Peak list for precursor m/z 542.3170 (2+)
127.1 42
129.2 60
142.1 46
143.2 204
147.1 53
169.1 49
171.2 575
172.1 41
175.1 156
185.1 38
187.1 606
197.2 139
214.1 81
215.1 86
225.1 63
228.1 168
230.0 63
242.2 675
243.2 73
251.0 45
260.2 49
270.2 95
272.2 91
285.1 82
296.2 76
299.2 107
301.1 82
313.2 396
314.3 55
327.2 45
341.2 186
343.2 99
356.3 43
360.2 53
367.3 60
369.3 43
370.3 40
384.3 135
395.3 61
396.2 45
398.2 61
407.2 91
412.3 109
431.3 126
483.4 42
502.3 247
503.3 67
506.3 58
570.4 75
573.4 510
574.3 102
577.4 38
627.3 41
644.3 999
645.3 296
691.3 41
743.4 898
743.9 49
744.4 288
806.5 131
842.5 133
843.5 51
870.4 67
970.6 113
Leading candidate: LGAVVAAAAANR
Certainty: confident, 99%
Modified residues: none | Chemical formula: C46H82N16O14 | Explained intensity: 64% | Backbone bonds with an ion: 10 of 11 | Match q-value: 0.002 | Neutral mass: 1082.619 Da
Fragment matches: a2 (143.2); b2 (171.2); y1 (175.1); a3 (214.1); b3 (242.2); y2-NH3 (272.2); a4 (313.2); b4 (341.2); y3-NH3 (343.2); y3 (360.2); a5 (412.3); y4 (431.3); a6 (483.4); y5 (502.3); y5 iso1 (503.3); y6 (573.4); y6 iso1 (574.3); y7-NH3 (627.3); y7 (644.3); y7 iso1 (645.3); y8 (743.4); y9 (842.5); y9 iso1 (843.5); y11 (970.6)

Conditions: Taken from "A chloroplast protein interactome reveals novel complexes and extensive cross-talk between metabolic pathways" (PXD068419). The sample was prepared from Chlamydomonas reinhardtii. Experimental condition: material: cells; genotype: expressing Venus-3xFLAG-tagged chloroplast protein; treatment: anti-FLAG affinity purification; medium: TP medium, air bubbling, 150 umol photons m-2 s-1 light; extract: FLAG pull-down eluate, in-gel tryptic digest. The enzyme used for digestion was trypsin. These spectra were measured on Orbitrap Fusion Lumos. MS2 resolution: low (0.5 m/z tolerance).